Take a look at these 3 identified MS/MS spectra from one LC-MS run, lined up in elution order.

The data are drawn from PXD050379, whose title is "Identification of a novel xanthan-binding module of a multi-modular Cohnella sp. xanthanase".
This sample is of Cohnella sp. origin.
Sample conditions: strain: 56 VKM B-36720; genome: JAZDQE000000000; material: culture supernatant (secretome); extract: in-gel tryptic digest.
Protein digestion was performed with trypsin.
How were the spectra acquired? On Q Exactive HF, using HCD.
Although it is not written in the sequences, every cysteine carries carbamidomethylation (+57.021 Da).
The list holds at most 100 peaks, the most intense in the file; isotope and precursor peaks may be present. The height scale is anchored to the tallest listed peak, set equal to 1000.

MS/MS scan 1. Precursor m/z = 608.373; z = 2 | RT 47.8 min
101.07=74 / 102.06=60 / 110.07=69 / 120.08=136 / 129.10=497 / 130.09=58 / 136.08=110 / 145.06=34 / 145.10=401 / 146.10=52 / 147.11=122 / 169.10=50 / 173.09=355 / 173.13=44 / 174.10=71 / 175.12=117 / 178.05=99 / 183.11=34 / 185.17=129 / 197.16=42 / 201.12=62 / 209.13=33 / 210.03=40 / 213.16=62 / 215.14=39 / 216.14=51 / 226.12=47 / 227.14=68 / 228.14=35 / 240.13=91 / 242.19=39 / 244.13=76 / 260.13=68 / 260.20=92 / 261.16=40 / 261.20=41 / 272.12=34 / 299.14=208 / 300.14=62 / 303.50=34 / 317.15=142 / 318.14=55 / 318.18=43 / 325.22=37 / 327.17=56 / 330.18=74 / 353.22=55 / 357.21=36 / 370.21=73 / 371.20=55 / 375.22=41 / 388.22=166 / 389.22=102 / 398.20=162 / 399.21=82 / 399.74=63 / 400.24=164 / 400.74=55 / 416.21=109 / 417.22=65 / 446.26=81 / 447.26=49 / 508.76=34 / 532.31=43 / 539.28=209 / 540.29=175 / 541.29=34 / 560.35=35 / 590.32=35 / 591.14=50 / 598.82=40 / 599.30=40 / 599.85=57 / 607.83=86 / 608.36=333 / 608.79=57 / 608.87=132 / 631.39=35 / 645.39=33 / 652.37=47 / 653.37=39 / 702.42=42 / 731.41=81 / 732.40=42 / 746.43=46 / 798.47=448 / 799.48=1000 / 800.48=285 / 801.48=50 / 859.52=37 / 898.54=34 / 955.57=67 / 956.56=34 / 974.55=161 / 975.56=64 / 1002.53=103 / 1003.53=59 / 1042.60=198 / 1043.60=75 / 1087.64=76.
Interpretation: KIDLTLTIGNK
Assignment confidence: 0.90
Monoisotopic mass: 1214.7234 Da | Protein: Trypsin-like peptidase domain-containing protein (KB449_06865, A0ABT6TEB9) | Residues the ladder does not order: T7-I8
Matched peaks:
mz,ion
147.11,y1
261.16,y2
318.18,y3
532.31,y5
645.39,y6
746.43,y7
859.52,y8
974.55,y9
1087.64,y10
242.19,b2
357.21,b3
129.10,y1-18
130.09,y1-17
244.13,y2-17
599.85,parent-17^2+
975.56,y9 isotope

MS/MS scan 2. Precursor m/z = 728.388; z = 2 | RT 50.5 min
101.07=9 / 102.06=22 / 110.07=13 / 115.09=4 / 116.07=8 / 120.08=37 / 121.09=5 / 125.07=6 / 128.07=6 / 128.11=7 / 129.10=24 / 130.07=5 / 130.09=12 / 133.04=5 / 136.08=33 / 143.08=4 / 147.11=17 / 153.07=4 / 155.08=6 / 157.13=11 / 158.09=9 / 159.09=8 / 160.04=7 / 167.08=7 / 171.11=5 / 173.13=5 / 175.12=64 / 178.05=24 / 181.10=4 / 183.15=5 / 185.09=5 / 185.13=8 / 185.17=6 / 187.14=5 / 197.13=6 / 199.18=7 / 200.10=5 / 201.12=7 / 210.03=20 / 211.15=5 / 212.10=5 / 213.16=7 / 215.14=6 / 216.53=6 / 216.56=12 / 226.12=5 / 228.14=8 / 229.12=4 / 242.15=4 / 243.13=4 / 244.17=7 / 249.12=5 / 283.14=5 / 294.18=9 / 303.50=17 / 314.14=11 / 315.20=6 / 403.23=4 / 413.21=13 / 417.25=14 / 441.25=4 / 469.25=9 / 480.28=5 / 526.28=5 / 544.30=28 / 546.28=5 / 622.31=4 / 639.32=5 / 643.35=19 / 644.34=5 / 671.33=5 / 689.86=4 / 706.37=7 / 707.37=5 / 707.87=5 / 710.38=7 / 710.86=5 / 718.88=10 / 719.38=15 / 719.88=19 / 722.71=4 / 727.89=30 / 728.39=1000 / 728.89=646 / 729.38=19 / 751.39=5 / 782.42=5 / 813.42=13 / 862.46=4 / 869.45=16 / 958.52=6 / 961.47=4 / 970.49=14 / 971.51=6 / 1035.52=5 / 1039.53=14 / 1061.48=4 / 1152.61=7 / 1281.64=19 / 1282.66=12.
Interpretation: (pyro)-QPLFTSRPELER
Assignment confidence: 0.99
Monoisotopic mass: 1454.7518 Da | Residues the ladder does not order: Q1-F4, T5-R7, P8-E9
Matched peaks:
mz,ion
175.12,y1
417.25,y3
643.35,y5
469.25,b4
813.42,b7
1039.53,b9
1152.61,b10
1281.64,b11
158.09,y1-17
782.42,y6-17
869.45,y7-17
970.49,y8-17
639.32,b6-18
181.10,a2
294.18,a3
441.25,a4
719.38,parent-18^2+
719.88,parent-17^2+
728.39,parent^2+
101.07,Imm-Q
102.06,Imm-E
120.08,Imm-F
121.09,Imm-F isotope
728.89,parent^2+ isotope

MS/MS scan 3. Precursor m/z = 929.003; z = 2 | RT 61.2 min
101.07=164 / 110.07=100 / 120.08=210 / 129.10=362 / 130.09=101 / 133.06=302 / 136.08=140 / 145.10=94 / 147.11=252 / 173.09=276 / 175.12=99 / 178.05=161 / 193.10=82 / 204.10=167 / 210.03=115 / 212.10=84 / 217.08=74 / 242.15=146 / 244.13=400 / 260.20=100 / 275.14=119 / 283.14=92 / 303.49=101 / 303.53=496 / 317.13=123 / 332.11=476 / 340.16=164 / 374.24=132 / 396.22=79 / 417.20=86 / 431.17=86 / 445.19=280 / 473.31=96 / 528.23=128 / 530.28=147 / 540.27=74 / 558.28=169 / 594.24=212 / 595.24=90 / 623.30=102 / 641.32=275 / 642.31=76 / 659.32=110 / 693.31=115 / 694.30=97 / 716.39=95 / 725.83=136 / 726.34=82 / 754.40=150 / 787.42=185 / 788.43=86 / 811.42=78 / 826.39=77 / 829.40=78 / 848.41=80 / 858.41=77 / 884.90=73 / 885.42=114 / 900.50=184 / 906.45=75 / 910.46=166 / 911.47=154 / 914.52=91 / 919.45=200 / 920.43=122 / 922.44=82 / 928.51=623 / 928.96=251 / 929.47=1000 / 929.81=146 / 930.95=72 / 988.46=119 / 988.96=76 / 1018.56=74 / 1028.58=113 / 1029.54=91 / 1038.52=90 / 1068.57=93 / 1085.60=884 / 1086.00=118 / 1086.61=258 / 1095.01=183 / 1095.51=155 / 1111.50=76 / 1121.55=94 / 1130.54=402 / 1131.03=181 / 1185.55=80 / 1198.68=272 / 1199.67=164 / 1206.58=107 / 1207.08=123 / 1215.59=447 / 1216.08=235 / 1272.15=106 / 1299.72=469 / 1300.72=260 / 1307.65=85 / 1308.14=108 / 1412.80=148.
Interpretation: SEDLLTIGQLANEVNLK
Assignment confidence: 0.99
Monoisotopic mass: 1855.9891 Da | Protein: Aminodeoxyfutalosine synthase (mqnE, A0ABT6TD64) | Residues the ladder does not order: S1-E2, N12-E13
Matched peaks:
mz,ion
147.11,y1
260.20,y2
374.24,y3
473.31,y4
716.39,y6
787.42,y7
900.50,y8
1028.58,y9
1085.60,y10
1198.68,y11
1299.72,y12
1412.80,y13
217.08,b2
332.11,b3
445.19,b4
558.28,b5
659.32,b6
129.10,y1-18
130.09,y1-17
1068.57,y10-17
540.27,b5-18
641.32,b6-18
754.40,b7-18
811.42,b8-18
417.20,a4
530.28,a5
101.07,Imm-Q
788.43,y7 isotope
1300.72,y12 isotope